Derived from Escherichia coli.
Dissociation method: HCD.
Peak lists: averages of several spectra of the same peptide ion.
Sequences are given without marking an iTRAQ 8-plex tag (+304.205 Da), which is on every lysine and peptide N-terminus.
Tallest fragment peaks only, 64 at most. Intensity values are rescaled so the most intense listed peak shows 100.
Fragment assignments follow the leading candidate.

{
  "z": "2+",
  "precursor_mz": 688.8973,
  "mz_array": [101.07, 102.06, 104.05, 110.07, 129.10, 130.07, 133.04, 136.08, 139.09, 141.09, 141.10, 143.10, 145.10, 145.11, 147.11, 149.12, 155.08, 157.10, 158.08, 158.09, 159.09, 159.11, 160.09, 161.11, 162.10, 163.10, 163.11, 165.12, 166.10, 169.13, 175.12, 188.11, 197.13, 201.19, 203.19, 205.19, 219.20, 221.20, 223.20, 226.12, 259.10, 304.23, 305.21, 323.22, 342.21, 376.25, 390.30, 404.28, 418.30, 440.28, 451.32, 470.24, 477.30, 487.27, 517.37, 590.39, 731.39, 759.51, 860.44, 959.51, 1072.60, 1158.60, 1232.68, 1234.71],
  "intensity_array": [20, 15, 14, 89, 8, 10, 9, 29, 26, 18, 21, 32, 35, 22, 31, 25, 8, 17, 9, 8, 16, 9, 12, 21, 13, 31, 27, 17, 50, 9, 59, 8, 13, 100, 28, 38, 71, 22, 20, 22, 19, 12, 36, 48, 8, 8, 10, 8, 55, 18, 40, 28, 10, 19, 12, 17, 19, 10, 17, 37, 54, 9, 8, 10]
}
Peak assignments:
- y1, 175.12
- y4, 487.27
- y6, 731.39
- y7, 860.44
- y8, 959.51
- b1, 418.30
- b2, 517.37
- b4, 759.51
- y1-NH3, 158.09
- y4-NH3, 470.24
- a1, 390.30
- imm Q, 101.07
- imm E, 102.06
- imm M, 104.05
- intact tag, 305.21
Candidates:
#1 LVELMPQSR (confidence 0.99)
Molecular formula: C53[13C]7H105N16[15N]O17S
Calculated monoisotopic mass: 1375.7800 Da
Intensity explained: 23%
Protein: High-affinity zinc uptake system protein ZnuA (znuA, P39172)
Protein positions: 162-170
Species: Escherichia coli
Order taken from the database: P6-S8